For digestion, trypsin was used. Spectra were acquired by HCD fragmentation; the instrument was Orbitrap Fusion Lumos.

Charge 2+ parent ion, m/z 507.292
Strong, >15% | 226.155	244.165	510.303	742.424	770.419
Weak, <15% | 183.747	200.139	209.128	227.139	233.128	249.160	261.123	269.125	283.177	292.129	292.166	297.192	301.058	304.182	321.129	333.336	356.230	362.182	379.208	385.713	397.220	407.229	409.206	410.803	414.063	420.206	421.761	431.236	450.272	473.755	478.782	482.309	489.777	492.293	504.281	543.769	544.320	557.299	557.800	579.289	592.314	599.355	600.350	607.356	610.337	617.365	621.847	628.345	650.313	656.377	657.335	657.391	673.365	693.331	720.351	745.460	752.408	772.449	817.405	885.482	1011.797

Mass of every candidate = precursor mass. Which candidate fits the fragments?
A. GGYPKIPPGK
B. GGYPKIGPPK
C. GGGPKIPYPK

The answer is C.

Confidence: confident
Annotation: y2+ +PK (244.165); y3+ +Y (407.229); y4+ +P (504.281); y5+ +I (617.365); y6+ +K (745.460); y7++ +P (421.761); y8++ +G (450.272); y9++ +G (478.782); b4+ (269.125); b5+ +K (397.220); b6+ +I (510.303); b7+ +P (607.356); b7++ (304.182); b8+ +Y (770.419); b8++ (385.713); y2-H2O+ (226.155); y2-NH3+ (227.139); b5-H2O+ (379.208); b6-H2O+ (492.293); b8-H2O+ (752.408); a6+ (482.309); a8+ (742.424); PY-CO internal (233.128); PY internal (261.123); GPK internal (283.177); PKIPY internal (599.355)